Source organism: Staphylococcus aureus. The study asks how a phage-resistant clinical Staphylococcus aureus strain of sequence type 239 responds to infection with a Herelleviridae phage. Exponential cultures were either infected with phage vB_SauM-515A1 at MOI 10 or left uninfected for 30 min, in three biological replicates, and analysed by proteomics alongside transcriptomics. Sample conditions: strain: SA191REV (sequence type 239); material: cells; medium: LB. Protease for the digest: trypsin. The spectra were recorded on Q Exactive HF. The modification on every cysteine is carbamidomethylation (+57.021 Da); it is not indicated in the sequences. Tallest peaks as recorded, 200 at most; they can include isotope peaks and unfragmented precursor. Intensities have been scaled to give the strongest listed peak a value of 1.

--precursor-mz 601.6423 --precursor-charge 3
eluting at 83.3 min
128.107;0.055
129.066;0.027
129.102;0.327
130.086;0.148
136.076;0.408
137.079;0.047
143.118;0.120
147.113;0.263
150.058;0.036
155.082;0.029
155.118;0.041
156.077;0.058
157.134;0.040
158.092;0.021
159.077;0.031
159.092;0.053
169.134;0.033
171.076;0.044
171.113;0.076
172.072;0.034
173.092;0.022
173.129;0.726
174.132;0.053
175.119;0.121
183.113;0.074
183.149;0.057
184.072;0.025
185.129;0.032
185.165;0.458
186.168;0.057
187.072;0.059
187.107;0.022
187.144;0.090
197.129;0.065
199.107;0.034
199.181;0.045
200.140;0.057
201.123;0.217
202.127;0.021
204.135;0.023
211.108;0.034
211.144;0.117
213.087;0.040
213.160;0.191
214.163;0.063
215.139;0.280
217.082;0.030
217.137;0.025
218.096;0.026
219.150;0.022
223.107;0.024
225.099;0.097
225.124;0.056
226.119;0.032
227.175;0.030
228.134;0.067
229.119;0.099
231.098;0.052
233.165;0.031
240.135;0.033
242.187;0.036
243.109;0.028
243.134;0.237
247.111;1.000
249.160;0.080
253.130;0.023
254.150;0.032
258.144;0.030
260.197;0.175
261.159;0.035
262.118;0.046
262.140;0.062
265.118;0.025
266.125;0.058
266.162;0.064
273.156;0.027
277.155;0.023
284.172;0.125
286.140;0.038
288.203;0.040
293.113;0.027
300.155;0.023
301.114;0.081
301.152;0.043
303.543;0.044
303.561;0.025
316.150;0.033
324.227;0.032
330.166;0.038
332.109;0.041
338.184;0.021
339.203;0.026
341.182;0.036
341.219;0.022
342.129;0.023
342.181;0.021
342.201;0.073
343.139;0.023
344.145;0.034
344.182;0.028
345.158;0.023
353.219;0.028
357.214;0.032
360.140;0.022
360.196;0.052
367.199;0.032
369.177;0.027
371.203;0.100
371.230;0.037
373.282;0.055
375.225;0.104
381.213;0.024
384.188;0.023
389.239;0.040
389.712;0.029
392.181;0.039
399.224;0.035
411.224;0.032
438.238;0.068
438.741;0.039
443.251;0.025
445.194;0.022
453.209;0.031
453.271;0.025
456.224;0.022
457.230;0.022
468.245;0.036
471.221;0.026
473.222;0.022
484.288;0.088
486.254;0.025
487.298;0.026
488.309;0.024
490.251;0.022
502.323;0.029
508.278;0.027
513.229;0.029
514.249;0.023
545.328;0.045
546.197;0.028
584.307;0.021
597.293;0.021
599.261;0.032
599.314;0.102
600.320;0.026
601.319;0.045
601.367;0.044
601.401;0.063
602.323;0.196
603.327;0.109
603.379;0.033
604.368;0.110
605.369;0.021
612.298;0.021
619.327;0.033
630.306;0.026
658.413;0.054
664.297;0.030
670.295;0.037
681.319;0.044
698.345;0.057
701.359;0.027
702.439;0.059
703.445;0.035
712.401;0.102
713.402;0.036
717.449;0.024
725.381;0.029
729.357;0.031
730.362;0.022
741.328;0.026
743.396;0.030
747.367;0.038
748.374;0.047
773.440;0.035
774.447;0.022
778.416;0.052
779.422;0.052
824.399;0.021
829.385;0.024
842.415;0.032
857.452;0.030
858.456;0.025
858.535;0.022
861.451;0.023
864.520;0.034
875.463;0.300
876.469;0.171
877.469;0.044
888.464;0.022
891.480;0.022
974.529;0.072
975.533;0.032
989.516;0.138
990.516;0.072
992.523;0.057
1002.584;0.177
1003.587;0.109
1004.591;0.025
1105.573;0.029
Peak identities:
* 147.113 = y1
* 284.172 = y2
* 371.203 = y3
* 484.288 = y4
* 599.314 = y5
* 712.401 = y6
* 875.463 = y7
* 438.238 = y7++
* 974.529 = y8
* 1105.573 = y9
* 171.113 = b2
* 584.307 = b6
* 698.345 = b7
* 829.385 = b8
* 129.102 = y1-H2O
* 130.086 = y1-NH3
* 266.162 = y2-H2O
* 857.452 = y7-H2O
* 381.213 = b4-NH3
* 681.319 = b7-NH3
* 143.118 = a2
* 301.114 = NGE internal
* 316.150 = DLS internal
* 338.184 = LSH internal
* 342.201 = LDL internal
* 345.158 = NMV internal
* 392.181 = YLD internal
* 453.209 = DLSH internal
* 136.076 = imm Y
* 137.079 = imm Y M+1
* 438.741 = y7++ M+1
* 600.320 = y5 M+1
* 713.402 = y6 M+1
* 858.456 = y7-H2O M+1
* 876.469 = y7 M+1
* 877.469 = y7 M+2
* 975.533 = y8 M+1
Leading candidate: LGINGENMVYLDLSHK [confident, 99%]
Chemical formula: C79H127N21O25S
Monoisotopic mass: 1801.9033 Da
Precursor error: +1.0 ppm
Share of listed intensity explained: 25%
Bonds covered: 11 of 15
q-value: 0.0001
Neutral mass: 1801.905 Da